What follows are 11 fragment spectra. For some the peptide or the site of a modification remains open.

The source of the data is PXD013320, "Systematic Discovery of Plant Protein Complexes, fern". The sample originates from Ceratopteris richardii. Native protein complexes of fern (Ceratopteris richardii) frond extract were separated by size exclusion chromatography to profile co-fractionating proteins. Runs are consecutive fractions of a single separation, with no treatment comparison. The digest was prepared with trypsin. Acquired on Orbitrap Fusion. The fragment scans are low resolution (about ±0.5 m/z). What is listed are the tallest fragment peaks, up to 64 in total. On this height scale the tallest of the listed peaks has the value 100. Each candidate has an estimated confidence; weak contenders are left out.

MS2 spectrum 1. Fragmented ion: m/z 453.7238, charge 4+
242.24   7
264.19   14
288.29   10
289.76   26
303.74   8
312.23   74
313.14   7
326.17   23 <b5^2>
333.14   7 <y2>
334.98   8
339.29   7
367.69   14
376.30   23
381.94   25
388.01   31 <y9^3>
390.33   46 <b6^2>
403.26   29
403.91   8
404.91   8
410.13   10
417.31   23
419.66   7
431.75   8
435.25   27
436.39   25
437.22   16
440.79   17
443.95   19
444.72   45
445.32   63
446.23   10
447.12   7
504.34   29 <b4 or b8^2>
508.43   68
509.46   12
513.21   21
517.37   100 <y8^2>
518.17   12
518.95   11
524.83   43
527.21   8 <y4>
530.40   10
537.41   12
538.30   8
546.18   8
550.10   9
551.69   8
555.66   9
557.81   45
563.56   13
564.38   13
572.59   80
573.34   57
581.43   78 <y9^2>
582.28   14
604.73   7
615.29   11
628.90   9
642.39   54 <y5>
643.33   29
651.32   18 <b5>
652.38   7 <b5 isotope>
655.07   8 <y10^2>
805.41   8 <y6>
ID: FKDIFQEVYDGHWK (almost certain)
Calculated mass: 1810.8679 Da | Precursor error: -1.0 ppm

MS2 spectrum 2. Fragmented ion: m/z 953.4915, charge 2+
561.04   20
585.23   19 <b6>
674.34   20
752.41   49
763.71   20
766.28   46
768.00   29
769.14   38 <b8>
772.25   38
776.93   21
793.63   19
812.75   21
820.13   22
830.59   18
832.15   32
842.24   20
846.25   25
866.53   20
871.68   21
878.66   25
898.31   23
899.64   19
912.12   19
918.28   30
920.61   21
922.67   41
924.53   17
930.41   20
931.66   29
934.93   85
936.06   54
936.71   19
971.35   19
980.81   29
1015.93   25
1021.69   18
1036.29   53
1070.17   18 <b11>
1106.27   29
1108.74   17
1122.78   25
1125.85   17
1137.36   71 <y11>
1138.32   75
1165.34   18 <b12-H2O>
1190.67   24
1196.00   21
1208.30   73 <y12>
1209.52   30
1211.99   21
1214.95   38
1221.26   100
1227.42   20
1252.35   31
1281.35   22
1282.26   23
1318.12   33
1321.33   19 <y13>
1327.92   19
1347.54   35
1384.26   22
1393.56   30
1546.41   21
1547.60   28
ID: NITANAIAPGFIASDMTAK (less likely)

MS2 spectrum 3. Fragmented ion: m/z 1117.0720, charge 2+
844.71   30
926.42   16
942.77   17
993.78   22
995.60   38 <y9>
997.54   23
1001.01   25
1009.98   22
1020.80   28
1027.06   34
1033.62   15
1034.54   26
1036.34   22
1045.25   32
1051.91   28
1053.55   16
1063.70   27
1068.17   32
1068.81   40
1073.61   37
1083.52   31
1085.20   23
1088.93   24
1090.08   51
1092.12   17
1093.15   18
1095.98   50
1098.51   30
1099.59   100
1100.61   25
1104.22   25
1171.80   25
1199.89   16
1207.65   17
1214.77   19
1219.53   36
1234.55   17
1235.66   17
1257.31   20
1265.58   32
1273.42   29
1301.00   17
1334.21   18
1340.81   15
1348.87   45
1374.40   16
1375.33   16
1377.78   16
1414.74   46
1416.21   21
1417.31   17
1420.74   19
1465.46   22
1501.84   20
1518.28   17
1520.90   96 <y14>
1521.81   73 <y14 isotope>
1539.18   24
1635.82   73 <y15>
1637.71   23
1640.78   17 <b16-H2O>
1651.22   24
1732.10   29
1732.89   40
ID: TLGNVIDPLDSISEFGTDALR (about even)

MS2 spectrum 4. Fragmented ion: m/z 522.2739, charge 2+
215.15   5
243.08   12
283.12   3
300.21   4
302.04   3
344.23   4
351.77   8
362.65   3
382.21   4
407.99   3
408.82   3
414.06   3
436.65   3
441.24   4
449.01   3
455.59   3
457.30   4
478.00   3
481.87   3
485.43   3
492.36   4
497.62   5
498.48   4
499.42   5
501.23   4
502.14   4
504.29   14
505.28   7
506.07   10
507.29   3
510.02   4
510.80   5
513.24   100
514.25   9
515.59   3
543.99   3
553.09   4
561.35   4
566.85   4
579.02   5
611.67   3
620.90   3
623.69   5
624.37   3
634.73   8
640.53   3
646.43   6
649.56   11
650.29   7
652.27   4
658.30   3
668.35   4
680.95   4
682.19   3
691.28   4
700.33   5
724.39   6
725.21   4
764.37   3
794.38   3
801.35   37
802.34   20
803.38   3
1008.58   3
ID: no peptide assigned

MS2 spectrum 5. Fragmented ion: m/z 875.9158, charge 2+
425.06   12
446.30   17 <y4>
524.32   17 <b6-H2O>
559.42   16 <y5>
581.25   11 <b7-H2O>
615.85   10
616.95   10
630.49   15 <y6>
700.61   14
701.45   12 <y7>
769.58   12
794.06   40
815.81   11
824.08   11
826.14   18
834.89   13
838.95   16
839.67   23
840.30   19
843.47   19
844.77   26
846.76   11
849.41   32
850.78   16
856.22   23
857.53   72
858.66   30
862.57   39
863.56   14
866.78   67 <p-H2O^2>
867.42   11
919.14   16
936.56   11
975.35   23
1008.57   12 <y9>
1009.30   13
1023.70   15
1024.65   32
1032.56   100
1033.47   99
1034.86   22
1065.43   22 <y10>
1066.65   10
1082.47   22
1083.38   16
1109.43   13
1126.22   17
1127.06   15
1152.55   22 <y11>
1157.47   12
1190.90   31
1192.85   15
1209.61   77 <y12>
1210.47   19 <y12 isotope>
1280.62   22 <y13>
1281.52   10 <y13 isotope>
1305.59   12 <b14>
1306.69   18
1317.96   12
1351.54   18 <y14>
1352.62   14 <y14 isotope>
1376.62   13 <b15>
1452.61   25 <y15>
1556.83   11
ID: QAVTAAGSGC(cam)M(ox)AALAAER (almost certain)
Calculated mass: 1749.8138 Da | Precursor error: +1.9 ppm

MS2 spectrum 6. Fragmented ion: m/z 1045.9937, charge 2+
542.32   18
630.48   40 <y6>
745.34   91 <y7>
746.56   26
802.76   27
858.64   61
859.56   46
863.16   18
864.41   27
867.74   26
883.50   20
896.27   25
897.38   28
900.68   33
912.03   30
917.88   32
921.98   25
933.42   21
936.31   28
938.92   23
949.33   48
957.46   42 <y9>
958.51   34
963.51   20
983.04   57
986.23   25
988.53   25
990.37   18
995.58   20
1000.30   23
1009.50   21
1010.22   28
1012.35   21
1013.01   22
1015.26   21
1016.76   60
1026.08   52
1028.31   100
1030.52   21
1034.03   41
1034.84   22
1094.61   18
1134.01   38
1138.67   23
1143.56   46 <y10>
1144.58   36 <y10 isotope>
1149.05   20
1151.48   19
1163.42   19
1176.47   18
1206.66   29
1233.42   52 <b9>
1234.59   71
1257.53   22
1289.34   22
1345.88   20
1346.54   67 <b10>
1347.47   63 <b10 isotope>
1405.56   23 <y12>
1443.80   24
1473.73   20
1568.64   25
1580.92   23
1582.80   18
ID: MDYFEYVWVLDPIDGTK (highly likely)
Calculated mass: 2089.9707 Da | Precursor error: +1.0 ppm

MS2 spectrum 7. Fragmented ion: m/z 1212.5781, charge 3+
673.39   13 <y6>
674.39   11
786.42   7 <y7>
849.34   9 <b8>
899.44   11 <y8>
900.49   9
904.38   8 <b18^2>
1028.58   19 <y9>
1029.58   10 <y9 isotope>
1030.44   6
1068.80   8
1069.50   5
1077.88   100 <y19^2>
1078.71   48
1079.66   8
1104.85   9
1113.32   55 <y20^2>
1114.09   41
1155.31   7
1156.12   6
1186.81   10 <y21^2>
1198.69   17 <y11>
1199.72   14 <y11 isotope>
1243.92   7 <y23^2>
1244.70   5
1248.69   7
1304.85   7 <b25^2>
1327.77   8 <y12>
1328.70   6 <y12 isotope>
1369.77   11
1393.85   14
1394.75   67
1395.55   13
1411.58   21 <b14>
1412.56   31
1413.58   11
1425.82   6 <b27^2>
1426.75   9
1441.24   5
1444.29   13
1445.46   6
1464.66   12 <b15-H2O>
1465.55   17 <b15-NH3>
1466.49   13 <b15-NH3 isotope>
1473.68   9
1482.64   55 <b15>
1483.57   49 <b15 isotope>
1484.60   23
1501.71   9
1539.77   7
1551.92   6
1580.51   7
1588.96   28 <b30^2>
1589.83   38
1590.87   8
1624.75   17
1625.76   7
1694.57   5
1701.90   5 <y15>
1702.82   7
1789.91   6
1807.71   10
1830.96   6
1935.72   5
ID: YGQDATNVGDEGGFAPNIQENMEGLELLNVAIEK (highly likely)
Calculated mass: 3634.7097 Da | Precursor error: +0.8 ppm

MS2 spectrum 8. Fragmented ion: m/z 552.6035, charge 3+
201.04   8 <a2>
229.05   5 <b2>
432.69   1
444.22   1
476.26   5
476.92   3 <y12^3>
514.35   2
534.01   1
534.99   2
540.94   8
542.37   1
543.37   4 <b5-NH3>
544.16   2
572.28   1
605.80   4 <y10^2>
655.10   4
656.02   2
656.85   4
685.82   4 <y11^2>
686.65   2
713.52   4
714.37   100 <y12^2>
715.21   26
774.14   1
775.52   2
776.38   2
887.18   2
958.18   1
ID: DIGC(cam)NWVILGHSER (highly likely)
Calculated mass: 1654.7886 Da | Precursor error: +0.1 ppm

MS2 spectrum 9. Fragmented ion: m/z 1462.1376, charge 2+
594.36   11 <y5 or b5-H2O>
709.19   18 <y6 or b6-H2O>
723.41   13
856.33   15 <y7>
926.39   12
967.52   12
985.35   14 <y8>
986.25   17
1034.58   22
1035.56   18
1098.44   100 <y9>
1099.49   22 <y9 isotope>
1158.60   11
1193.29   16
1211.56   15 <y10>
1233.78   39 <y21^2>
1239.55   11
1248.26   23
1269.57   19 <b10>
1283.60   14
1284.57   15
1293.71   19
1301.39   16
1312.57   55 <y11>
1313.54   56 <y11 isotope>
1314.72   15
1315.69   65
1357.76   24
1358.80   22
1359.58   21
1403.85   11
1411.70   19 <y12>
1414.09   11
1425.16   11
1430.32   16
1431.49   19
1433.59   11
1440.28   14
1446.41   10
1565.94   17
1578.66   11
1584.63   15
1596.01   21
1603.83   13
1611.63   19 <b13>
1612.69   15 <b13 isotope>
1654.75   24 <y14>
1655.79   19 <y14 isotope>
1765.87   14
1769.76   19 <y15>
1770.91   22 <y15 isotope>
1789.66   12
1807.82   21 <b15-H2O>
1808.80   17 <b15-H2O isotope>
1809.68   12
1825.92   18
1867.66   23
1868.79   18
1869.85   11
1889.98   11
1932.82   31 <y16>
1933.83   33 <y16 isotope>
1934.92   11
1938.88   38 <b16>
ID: FFYGPDTYYDNEVTILEM(ox)DGQFDK (almost certain)
Calculated mass: 2922.2582 Da | Precursor error: +0.8 ppm

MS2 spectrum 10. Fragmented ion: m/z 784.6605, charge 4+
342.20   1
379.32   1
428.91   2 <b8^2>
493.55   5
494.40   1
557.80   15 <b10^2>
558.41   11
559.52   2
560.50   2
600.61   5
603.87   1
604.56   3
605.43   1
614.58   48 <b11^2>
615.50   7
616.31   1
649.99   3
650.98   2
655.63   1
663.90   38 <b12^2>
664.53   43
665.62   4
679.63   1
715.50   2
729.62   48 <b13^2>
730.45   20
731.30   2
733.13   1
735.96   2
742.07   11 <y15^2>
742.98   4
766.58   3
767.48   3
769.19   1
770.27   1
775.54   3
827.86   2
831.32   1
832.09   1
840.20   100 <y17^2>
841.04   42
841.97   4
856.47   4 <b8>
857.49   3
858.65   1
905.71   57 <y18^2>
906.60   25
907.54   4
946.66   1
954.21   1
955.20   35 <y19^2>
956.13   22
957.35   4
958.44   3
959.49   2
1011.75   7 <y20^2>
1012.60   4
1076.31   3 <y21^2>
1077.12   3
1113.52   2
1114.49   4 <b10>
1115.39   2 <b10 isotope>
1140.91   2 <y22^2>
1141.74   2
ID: HIQHLAGVEELVMPVPAFNVINGGSHAGNK (highly likely)
Calculated mass: 3134.6084 Da | Precursor error: +1.4 ppm

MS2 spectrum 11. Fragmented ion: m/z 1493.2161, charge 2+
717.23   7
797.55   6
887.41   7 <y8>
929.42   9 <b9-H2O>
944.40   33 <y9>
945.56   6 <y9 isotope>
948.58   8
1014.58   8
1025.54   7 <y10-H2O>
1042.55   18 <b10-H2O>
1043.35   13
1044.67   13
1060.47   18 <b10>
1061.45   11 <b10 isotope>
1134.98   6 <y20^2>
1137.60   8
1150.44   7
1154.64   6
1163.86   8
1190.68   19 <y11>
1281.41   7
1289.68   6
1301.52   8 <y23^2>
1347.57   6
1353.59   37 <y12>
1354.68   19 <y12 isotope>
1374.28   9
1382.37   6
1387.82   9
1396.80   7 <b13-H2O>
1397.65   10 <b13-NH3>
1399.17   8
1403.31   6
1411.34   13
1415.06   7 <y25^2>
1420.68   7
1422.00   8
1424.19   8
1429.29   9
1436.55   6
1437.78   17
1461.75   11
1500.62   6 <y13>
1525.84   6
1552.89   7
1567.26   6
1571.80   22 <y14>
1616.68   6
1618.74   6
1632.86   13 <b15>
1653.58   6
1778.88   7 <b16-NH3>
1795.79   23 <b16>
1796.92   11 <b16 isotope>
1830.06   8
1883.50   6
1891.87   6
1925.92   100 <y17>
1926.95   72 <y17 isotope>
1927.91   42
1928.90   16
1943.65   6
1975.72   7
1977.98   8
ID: GVLDGQFDDLPEQAFYM(ox)VGGIDEVVQK (highly likely)
Calculated mass: 2984.4114 Da | Precursor error: +2.1 ppm